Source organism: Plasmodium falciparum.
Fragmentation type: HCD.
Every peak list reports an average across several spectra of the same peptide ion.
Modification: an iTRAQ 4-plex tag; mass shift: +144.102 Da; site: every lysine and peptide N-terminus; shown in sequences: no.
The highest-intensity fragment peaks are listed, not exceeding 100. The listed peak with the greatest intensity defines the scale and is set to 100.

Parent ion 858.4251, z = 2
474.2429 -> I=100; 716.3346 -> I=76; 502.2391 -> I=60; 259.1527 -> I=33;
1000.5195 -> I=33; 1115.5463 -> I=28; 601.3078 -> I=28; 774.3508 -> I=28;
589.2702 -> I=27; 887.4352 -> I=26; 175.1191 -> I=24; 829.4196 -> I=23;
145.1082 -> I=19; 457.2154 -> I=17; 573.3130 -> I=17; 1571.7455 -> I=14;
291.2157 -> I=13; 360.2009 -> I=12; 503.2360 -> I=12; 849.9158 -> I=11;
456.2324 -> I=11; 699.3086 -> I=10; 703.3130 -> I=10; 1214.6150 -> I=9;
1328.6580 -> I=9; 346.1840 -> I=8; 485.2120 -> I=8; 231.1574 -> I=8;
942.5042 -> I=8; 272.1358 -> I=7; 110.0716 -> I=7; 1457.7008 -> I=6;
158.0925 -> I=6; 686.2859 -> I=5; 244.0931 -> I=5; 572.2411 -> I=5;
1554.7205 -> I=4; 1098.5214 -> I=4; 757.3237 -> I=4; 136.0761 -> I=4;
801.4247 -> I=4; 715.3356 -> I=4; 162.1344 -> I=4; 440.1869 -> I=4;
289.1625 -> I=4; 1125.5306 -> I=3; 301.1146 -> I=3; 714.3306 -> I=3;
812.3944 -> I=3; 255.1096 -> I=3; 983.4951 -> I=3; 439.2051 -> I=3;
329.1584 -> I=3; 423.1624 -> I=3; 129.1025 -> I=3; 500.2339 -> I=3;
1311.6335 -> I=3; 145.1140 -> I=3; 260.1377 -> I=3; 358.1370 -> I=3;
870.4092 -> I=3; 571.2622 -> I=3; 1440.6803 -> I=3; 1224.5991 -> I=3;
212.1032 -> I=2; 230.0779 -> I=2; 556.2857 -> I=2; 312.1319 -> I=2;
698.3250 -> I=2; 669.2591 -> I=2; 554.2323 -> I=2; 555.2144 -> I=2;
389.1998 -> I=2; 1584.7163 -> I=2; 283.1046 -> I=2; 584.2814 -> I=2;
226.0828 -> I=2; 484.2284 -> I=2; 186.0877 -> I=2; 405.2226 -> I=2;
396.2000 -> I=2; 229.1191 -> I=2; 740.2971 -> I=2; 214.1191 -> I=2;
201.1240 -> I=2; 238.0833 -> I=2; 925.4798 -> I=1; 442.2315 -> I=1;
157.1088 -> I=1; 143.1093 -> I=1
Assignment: NENVDIIANDQGNR
Chance of being right: 0.99
Modifications: only the fixed ones
Cleavages seen: 13 of 13
Order taken from the database: none
Fragment annotation: 175.1191 y1 | 289.1625 y2 | 346.1840 y3 | 474.2429 y4 | 589.2702 y5 | 703.3130 y6 | 774.3508 y7 | 887.4352 y8 | 1000.5195 y9 | 1115.5463 y10 | 1214.6150 y11 | 1328.6580 y12 | 1457.7008 y13 | 259.1527 b1 | 502.2391 b3 | 601.3078 b4 | 716.3346 b5 | 829.4196 b6 | 942.5042 b7 | 157.1088 y1-18 | 158.0925 y1-17 | 272.1358 y2-17 | 329.1584 y3-17 | 456.2324 y4-18 | 457.2154 y4-17 | 571.2622 y5-18 | 572.2411 y5-17 | 686.2859 y6-17 | 757.3237 y7-17 | 870.4092 y8-17 | 983.4951 y9-17 | 1098.5214 y10-17 | 1311.6335 y12-17 | 1440.6803 y13-17 | 484.2284 b3-18 | 485.2120 b3-17 | 584.2814 b4-17 | 698.3250 b5-18 | 699.3086 b5-17 | 812.3944 b6-17 | 925.4798 b7-17 | 1224.5991 b10-18 | 231.1574 a1 | 360.2009 a2 | 573.3130 a4 | 801.4247 a6 | 849.9158 prec-17(2+) | 186.0877 AN internal | 201.1240 DI-28 internal | 214.1191 NV internal | 226.0828 EN-18 internal | 229.1191 DI internal | 230.0779 ND internal | 244.0931 EN internal | 301.1146 AND internal | 358.1370 NDQ internal | 442.2315 NVDI internal | 145.1082 tag ion | 503.2360 b3 isotope